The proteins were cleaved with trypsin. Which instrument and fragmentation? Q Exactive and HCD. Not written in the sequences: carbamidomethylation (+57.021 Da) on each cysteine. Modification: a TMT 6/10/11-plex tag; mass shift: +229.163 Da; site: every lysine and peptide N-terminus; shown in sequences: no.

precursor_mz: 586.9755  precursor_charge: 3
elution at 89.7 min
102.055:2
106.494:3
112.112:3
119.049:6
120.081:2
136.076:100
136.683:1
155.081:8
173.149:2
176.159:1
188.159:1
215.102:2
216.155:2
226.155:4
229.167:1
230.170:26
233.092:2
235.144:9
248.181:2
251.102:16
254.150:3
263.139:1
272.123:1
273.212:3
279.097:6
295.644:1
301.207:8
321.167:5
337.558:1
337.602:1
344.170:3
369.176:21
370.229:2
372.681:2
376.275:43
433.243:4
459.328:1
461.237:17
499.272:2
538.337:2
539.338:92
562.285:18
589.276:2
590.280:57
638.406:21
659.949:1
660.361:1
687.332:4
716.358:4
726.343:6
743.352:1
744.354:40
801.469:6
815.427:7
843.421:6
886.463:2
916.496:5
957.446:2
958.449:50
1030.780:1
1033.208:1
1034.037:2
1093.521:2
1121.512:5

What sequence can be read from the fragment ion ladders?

Charge 3+ and m/z 586.9755 put the neutral mass of the precursor at 1757.905 Da.

With water plus a proton (19.018) as the starting point, the y ladder from the C-terminus reads:
y1 376.275: +357.257 = K(+229.16)
y2 539.338: +163.063 = Y
y3 638.406: +99.068 = V
y4 801.469: +163.063 = Y
y5 916.496: +115.027 = D
From: last y ion; to: whole peptide (MH+); difference: 842.42 = a gap (residues unknown)

The b ladder begins at 1.007 (a proton) and is read from the N-terminus:
b1 301.207: +300.200 = A with the terminal +229.16
b2 461.237: +160.030 = C(+57.02)
b3 590.280: +129.043 = E
b4 687.332: +97.052 = P
b5 744.354: +57.022 = G
b6 843.421: +99.067 = V
b7 958.449: +115.028 = D
b8 1121.512: +163.063 = Y
Last b ion to MH+ minus water: 619.39 = a gap (residues unknown)

Matched peptide: ACEPGVDYVYK. Calculated mass: 1757.906 Da.

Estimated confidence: very high
Fragment ions: 102.055 is imm(E), 136.076 is imm(Y), 155.081 is internal PG, 215.102 is internal VD, 230.170 is tag ion, 235.144 is internal YV-CO, 251.102 is internal DY-CO, 254.150 is internal PGV, 263.139 is internal YV, 272.123 is internal GVD, 273.212 is a1, 279.097 is internal DY, 301.207 is b1, 369.176 is internal PGVD, 376.275 is y1, 433.243 is a2, 461.237 is b2, 539.338 is y2, 562.285 is a3, 590.280 is b3, 638.406 is y3, 687.332 is b4, 716.358 is a5, 726.343 is b5-H2O, 744.354 is b5, 801.469 is y4, 815.427 is a6, 843.421 is b6, 916.496 is y5, 958.449 is b7, 1093.521 is a8, 1121.512 is b8